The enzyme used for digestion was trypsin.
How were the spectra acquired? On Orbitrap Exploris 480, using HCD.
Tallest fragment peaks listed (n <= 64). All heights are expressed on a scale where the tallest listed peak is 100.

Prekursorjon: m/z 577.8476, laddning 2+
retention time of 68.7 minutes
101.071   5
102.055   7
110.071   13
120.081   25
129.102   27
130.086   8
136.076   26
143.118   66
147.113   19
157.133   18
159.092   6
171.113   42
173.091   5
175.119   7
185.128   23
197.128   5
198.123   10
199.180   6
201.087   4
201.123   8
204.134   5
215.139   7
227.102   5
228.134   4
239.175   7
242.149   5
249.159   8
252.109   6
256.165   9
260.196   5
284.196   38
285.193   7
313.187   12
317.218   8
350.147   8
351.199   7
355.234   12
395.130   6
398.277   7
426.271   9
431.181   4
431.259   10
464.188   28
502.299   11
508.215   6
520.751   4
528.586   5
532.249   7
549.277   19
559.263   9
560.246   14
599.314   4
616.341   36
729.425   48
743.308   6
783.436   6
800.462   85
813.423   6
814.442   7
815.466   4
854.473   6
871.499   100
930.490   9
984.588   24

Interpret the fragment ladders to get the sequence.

Precursor m/z 577.8476 at 2+ works out to 1153.681 Da neutral mass.

y fragments, read from the C-terminus, starting with one water and one proton (19.018):
y1 147.113: +128.095 = K
y2 260.196: +113.083 = L/I
y3 317.218: +57.022 = G
y4 431.259: +114.041 = N
y5 502.299: +71.040 = A
y6 616.341: +114.042 = N
y7 729.425: +113.084 = L/I
y8 800.462: +71.037 = A
y9 871.499: +71.037 = A
y10 984.588: +113.089 = L/I
Final y -> MH+: 170.10 = a gap consistent with A + V, or G + L/I

b fragments, read from the N-terminus, starting with one proton (1.007):
b2 171.113: +170.106 = a gap consistent with A + V, or G + L/I
b3 284.196: +113.083 = L/I
b4 355.234: +71.038 = A
b5 426.271: +71.037 = A

Combined: <gap 170.106>LAALNANGLK. These steps give only the mass of each gap. Leu and Ile weigh the same, so both are written L.

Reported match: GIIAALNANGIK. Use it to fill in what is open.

GI accounts for the 170.106 gap (calc. 170.106).
The whole peptide comes to 1153.682 Da, against 1153.681 measured.

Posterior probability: 99%
Ion assignments:
ion	m/z
y9	871.499
y8	800.462
a2	143.118
y7	729.425
b2	171.113
b3	284.196
y6	616.341
y1-H2O	129.102
y10	984.588
int. IA	185.128
y1	147.113
int. IA-CO	157.133
b4	355.234
y5	502.299
y4	431.259
int. IAA	256.165
b5	426.271
y1-NH3	130.086
y3	317.218
a5	398.277
y9-NH3	854.473
y8-NH3	783.436
y2	260.196
int. LN	228.134
y6-NH3	599.314